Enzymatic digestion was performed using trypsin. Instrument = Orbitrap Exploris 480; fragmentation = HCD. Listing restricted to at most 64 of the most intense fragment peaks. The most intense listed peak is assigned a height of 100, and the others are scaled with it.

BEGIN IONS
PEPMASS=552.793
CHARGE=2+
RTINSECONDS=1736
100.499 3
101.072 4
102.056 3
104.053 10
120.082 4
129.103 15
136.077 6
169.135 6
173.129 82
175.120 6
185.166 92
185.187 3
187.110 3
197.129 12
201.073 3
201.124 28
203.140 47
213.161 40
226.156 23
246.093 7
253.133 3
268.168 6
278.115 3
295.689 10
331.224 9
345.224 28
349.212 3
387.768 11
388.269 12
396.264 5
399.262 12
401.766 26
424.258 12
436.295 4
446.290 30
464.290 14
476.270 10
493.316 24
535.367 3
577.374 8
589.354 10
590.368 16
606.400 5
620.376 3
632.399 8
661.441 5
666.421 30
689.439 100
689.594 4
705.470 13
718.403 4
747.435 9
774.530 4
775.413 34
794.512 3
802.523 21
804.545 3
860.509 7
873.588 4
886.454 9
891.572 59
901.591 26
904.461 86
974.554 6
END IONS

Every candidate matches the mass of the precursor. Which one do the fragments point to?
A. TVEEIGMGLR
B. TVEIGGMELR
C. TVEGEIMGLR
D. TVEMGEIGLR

C = TVEGEIMGLR. Matched b and y ions by option: 6 for A, 4 for B, 8 for C and 5 for D.

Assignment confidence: very strong, 99%
Annotated peaks: 102.056 is immonium E, 104.053 is immonium M, 173.129 is a2, 175.120 is y1, 201.124 is b2, 345.224 is y3, 476.270 is y4, 589.354 is y5, 718.403 is y6, 775.413 is y7, 886.454 is y8-H2O, 904.461 is y8